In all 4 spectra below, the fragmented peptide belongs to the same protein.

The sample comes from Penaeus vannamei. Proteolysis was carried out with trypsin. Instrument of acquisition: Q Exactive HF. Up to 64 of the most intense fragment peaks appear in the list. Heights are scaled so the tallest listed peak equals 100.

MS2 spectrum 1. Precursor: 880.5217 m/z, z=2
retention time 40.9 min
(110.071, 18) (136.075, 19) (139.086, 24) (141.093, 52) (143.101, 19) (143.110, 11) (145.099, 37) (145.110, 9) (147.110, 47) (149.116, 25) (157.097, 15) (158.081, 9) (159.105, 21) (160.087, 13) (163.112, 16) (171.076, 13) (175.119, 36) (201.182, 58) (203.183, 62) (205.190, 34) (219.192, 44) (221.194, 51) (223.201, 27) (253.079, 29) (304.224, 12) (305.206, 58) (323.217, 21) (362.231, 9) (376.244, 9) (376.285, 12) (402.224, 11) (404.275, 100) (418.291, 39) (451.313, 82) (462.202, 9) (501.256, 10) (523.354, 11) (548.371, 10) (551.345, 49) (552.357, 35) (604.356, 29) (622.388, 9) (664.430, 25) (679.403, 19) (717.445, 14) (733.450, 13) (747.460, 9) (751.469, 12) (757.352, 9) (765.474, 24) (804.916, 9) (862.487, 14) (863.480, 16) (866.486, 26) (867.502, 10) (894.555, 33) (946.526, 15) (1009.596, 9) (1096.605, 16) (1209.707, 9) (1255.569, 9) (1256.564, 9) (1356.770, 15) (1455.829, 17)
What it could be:
- [+304.2054]-VFLSN[+0.9840]TQITK[+304.2054] (very strong, 99%)
What each peak is:
  376.29 a1
  404.28 b1
  451.31 y1
  523.35 a2
  551.35 b2
  552.36 y2
  664.43 b3
  733.45 b4-H2O
  751.47 b4
  866.49 b5
  894.56 y5
  1009.60 y6
  1096.61 y7
  1209.71 y8
  1356.77 y9

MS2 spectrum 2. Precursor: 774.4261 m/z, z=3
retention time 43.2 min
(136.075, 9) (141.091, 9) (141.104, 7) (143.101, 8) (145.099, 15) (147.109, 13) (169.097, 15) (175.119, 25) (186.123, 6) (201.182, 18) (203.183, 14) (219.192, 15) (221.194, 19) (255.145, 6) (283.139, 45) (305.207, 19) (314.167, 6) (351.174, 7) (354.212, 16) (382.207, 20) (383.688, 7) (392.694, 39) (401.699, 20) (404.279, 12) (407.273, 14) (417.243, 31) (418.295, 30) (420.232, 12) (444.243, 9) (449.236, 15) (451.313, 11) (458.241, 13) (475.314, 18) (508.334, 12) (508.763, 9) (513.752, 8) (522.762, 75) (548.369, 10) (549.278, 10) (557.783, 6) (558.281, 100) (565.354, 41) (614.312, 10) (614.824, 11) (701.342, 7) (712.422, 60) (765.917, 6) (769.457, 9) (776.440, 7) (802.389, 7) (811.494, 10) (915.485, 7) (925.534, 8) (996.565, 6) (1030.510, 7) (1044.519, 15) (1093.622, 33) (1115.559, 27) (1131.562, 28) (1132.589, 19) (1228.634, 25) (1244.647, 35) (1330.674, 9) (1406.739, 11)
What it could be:
- [+304.2054]-DGHSTLEALPANVFGGK[+304.2054] (very strong, 99%)
What each peak is:
  169.10 internal-PA
  283.14 internal-PAN
  305.21 intact tag
  314.17 internal-LEA
  351.17 b4 2+
  382.21 internal-PANV
  392.69 b5-H2O 2+
  401.70 b5 2+
  420.23 b1
  449.24 b6-H2O 2+
  451.31 y1
  458.24 b6 2+
  508.33 y2
  513.75 b7-H2O 2+
  522.76 b7 2+
  549.28 b8-H2O 2+
  558.28 b8 2+
  565.35 y3
  614.31 b3
  614.82 b9 2+
  701.34 b4
  712.42 y4
  802.39 b5
  811.49 y5
  915.49 b6
  925.53 y6
  996.57 y7
  1044.52 b7
  1093.62 y8
  1115.56 b8
  1228.63 b9

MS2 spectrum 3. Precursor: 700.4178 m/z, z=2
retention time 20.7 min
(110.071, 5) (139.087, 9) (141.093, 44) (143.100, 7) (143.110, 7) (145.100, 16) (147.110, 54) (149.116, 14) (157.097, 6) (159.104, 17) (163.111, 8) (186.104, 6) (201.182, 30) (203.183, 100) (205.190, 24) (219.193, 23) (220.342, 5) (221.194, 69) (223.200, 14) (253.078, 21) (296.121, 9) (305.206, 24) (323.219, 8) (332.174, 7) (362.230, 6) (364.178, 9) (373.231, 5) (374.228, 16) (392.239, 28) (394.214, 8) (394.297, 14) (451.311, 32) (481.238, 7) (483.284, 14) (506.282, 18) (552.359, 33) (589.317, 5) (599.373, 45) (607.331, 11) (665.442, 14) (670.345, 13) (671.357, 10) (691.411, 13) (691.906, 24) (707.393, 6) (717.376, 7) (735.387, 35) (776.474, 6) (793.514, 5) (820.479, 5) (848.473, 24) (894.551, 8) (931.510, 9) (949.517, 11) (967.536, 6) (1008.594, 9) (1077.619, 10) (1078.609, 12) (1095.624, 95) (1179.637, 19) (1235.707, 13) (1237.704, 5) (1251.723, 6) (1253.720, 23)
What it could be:
- [+304.2054]-SNTQITK[+304.2054] (very strong, 99%)
What each peak is:
  392.24 b1
  451.31 y1
  506.28 b2
  552.36 y2
  589.32 b3-H2O
  607.33 b3
  665.44 y3
  691.41 precursor-H2O 2+
  691.91 precursor-NH3 2+
  707.39 a4
  717.38 b4-H2O
  735.39 b4
  776.47 y4-NH3
  793.51 y4
  820.48 a5
  848.47 b5
  894.55 y5
  931.51 b6-H2O
  949.52 b6
  1008.59 y6

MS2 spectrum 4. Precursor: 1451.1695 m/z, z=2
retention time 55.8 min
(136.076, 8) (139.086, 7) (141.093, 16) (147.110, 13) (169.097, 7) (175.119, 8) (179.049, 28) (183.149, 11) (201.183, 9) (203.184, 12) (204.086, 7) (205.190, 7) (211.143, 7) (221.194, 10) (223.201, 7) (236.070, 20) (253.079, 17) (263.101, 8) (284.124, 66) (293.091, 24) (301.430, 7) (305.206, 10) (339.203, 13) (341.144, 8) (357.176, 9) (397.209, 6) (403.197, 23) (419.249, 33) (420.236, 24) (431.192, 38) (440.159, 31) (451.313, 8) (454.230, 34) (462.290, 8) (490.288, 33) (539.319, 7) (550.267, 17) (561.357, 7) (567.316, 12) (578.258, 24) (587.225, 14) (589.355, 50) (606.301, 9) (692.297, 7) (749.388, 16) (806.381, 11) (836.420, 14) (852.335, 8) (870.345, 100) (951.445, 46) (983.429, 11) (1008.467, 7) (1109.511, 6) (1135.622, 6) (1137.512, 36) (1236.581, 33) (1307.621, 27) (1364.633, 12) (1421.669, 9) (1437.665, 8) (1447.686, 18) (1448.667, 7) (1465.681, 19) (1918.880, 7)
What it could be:
- [+304.2054]-NAVC[+57.0215]SN[+0.9840]GEVAGTPIQDLPADFFGGC[+57.0215] (very strong, 99%)
What each peak is:
  169.10 internal-PA
  179.05 y1
  183.15 internal-PI-CO
  211.14 internal-PI
  236.07 y2
  263.10 internal-DF
  284.12 internal-PAD
  293.09 y3
  339.20 internal-PIQ
  357.18 internal-IQD
  397.21 internal-DLPA
  419.25 b1
  431.19 internal-PADF
  440.16 y4
  454.23 internal-PIQD
  462.29 a2
  490.29 b2
  561.36 a3
  578.26 internal-PADFF
  587.23 y5
  589.36 b3
  749.39 b4
  836.42 b5
  852.34 y8-H2O
  870.35 y8
  951.45 b6
  983.43 y9
  1008.47 b7
  1109.51 a8
  1137.51 b8
  1236.58 b9
  1307.62 b10
  1364.63 b11
  1447.69 b12-H2O
  1448.67 b12-NH3
  1465.68 b12
  1918.88 b16

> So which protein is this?
Putative chondroadherin-like protein (C7M84_004348, A0A423TKQ5).

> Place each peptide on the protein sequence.
DGHSTLEALPANVFGGK (123-139), VFLSNTQITK (194-203), SNTQITK (197-203), NAVCSNGEVAGTPIQDLPADFFGGC (496-520).

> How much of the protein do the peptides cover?
Coverage: 52 of 520 residues, 10%.